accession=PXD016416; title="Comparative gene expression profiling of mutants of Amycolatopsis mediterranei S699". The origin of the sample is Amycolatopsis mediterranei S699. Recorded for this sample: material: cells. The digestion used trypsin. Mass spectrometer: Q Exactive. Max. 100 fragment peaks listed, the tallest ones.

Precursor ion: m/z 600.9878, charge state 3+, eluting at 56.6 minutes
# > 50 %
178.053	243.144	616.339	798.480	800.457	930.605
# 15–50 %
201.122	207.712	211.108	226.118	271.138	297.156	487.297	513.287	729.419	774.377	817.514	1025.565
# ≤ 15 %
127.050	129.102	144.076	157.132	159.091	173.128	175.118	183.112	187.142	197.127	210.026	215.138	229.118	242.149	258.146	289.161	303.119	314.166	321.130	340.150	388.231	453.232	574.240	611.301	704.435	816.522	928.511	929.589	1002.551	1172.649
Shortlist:
1) EVELASFPQAIEVVNR 99%
Modifications: none; Molecular formula: C80H129N21O26; Theoretical neutral mass: 1799.9418 Da; Mass error: -0.1 ppm; Bond coverage: 11 of 15; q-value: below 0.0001; Neutral mass: 1799.942 Da; Order not shown by the fragments: E1-V2, E3-S6
Identified fragments:
- 175.118: y1
- 201.122: a2
- 211.108: b2-H2O
- 229.118: b2
- 289.161: y2
- 297.156: internal-PQA
- 340.150: b3-H2O
- 388.231: y3
- 453.232: b4-H2O
- 487.297: y4
- 513.287: y9^2
- 611.301: b6-H2O
- 616.339: y5
- 729.419: y6
- 800.457: y7
- 928.511: y8
- 1025.565: y9
- 1172.649: y10